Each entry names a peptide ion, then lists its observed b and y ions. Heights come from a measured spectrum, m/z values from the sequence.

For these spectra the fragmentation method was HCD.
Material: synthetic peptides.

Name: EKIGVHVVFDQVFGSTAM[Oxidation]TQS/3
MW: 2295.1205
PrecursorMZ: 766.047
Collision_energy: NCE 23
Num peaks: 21
234.108 47 y2
335.156 49 y3
371.229 14 b3
382.227 13 b7(2+)
553.229 12 y5
562.809 22 b10(2+)
626.838 59 b11(2+)
676.372 100 b12(2+)
749.906 51 b13(2+)
763.446 17 b7
778.417 15 b14(2+)
798.330 19 y8
821.933 19 b15(2+)
907.975 51 b17(2+)
945.398 10 y9
963.457 52 y18(2+)
981.493 74 b18(2+)
1032.017 41 b19(2+)
1252.668 21 b11
1351.737 21 b12
1642.859 10 b15

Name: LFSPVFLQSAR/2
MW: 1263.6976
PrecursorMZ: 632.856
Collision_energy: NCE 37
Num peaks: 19
175.119 13 y1
246.156 3 y2
261.160 40 b2
287.669 1 y5(2+)
333.188 11 y3
348.192 7 b3
361.203 1 y6(2+)
410.737 1 y7(2+)
459.264 13 y8(2+)
461.247 24 y4
502.780 1 y9(2+)
544.313 4 b5
574.331 39 y5
691.381 1 b6
721.399 100 y6
820.468 33 y7
917.520 66 y8
1004.552 53 y9
1151.621 6 y10

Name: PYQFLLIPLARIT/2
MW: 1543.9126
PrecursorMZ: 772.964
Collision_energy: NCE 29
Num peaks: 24
120.066 1 y1
261.123 35 b2
335.716 1 y6(2+)
389.182 79 b3
392.258 1 y7(2+)
460.288 3 y4
536.250 30 b4
573.372 2 y5
642.906 1 y11(2+)
649.334 23 b5
656.892 2 b11(2+)
670.425 100 y6
713.434 1 b12(2+)
724.437 1 y12(2+)
762.419 19 b6
783.509 36 y7
875.503 4 b7
896.593 38 y8
972.555 1 b8
1009.677 22 y9
1156.745 22 y10
1284.804 11 y11
1312.778 1 b11
1447.867 3 y12

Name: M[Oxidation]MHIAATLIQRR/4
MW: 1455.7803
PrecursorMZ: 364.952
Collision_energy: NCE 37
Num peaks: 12
175.119 100 y1
208.575 5 b3(2+)
286.685 19 y4(2+)
343.227 29 y5(2+)
393.575 7 y10(3+)
393.751 42 y6(2+)
416.142 46 b3
429.269 66 y7(2+)
459.279 6 y3
464.788 84 y8(2+)
521.330 67 y9(2+)
572.363 7 y4

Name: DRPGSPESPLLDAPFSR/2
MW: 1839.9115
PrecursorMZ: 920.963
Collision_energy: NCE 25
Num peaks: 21
175.119 4 y1
272.135 10 b2
506.272 3 y4
513.242 2 b5
577.309 100 y5
664.846 1 y12(2+)
692.336 2 y6
708.362 1 y13(2+)
739.337 8 b7
785.399 9 y15(2+)
826.369 2 b8
833.907 2 b16(2+)
863.450 81 y16(2+)
1015.557 2 y9
1102.589 4 y10
1149.590 4 b11
1264.617 57 b12
1328.684 4 y12
1335.654 4 b13
1569.791 8 y15
1666.807 1 b16

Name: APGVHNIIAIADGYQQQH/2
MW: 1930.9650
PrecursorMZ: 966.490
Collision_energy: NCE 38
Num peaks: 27
156.077 100 y1
169.097 10 b2
226.119 22 b3
284.135 10 y2
325.187 7 b4
412.194 8 y3
437.251 4 b9(2+)
462.246 24 b5
493.793 2 b10(2+)
540.253 6 y4
576.289 37 b6
689.373 28 b7
703.316 3 y5
760.337 11 y6
802.457 20 b8
873.494 18 b9
875.364 4 y7
946.401 4 y8
986.578 9 b10
1057.615 3 b11
1059.485 3 y9
1130.522 4 y10
1172.642 2 b12
1229.664 4 b13
1243.607 2 y11
1356.691 1 y12
1392.727 2 b14

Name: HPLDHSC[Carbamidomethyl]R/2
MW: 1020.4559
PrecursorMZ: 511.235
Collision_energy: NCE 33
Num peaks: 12
175.119 9 y1
235.119 47 b2
335.150 2 y2
337.637 6 y5(2+)
394.179 8 y6(2+)
422.182 8 y3
442.706 100 y7(2+)
463.230 6 b4
559.241 50 y4
674.267 35 y5
787.352 38 y6
884.404 66 y7

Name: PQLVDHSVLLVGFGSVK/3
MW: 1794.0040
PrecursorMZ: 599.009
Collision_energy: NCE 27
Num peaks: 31
147.113 12 y1
226.119 36 b2
246.181 4 y2
333.213 5 y3
339.203 11 b3
345.682 27 b6(2+)
347.200 5 y7(2+)
389.198 69 b7(2+)
390.235 6 y4
438.732 61 b8(2+)
495.274 93 b9(2+)
537.303 13 y5
551.816 42 b10(2+)
553.298 11 b5
594.325 100 y6
601.351 13 b11(2+)
621.864 10 y12(2+)
629.861 4 b12(2+)
679.377 7 y13(2+)
690.357 8 b6
693.393 84 y7
728.912 9 y14(2+)
785.454 46 y15(2+)
806.477 59 y8
849.483 15 y16(2+)
876.457 13 b8
919.561 53 y9
989.541 14 b9
1018.630 14 y10
1102.625 10 b10
1105.662 11 y11

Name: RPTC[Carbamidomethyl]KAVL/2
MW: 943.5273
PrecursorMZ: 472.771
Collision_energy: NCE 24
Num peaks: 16
132.102 1 y1
231.170 11 y2
254.161 2 b2
302.207 1 y3
322.171 3 b5(2+)
355.209 1 b3
357.689 19 b6(2+)
407.224 100 b7(2+)
430.302 1 y4
515.240 3 b4
590.333 1 y5
643.334 12 b5
691.381 1 y6
714.372 15 b6
788.433 1 y7
813.440 2 b7

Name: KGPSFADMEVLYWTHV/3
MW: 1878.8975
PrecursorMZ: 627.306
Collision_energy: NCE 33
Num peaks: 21
118.086 21 y1
255.145 92 y2
352.174 2 b7(2+)
353.171 16 y5(2+)
356.193 60 y3
370.208 3 b4
409.713 3 y6(2+)
482.216 13 b9(2+)
517.277 8 b5
531.750 4 b10(2+)
542.272 61 y4
588.314 7 b6
703.341 60 b7
705.336 99 y5
818.420 55 y6
834.381 38 b8
917.488 14 y7
963.424 100 b9
1046.531 4 y8
1062.492 55 b10
1175.577 13 b11

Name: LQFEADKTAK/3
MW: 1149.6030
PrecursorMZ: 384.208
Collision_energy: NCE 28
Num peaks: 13
147.113 50 y1
218.150 21 y2
242.150 40 b2
317.182 18 y6(2+)
319.198 13 y3
381.703 17 y7(2+)
389.218 15 b3
447.293 30 y4
455.237 100 y8(2+)
519.267 26 y9(2+)
562.320 27 y5
633.357 92 y6
762.399 53 y7

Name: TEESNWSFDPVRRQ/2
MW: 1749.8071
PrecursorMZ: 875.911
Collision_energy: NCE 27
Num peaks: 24
147.076 1 y1
231.098 4 b2
303.178 3 y2
360.140 3 b3
447.172 1 b4
459.279 1 y3
502.767 1 y8(2+)
561.215 4 b5
595.807 2 y9(2+)
652.828 1 y10(2+)
655.400 100 y5
696.344 13 y11(2+)
747.294 8 b6
760.866 14 y12(2+)
770.427 1 y6
802.876 10 b13(2+)
825.387 1 y13(2+)
834.326 3 b7
917.495 1 y7
981.395 1 b8
1004.527 1 y8
1096.422 20 b9
1190.607 1 y9
1448.644 1 b12

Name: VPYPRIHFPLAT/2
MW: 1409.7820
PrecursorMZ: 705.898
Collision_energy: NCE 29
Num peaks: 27
120.066 7 y1
191.103 5 y2
197.128 26 b2
304.187 3 y3
360.192 10 b3
401.239 77 y4
432.248 24 b7(2+)
457.245 1 b4
505.782 80 b8(2+)
526.306 7 y9(2+)
548.308 23 y5
554.309 58 b9(2+)
607.838 7 y10(2+)
610.851 95 b10(2+)
613.346 3 b5
646.369 73 b11(2+)
656.364 48 y11(2+)
685.367 4 y6
726.430 5 b6
863.489 41 b7
954.552 2 y8
1010.557 100 b8
1051.605 27 y9
1214.668 18 y10
1220.694 2 b10
1291.731 2 b11
1311.721 5 y11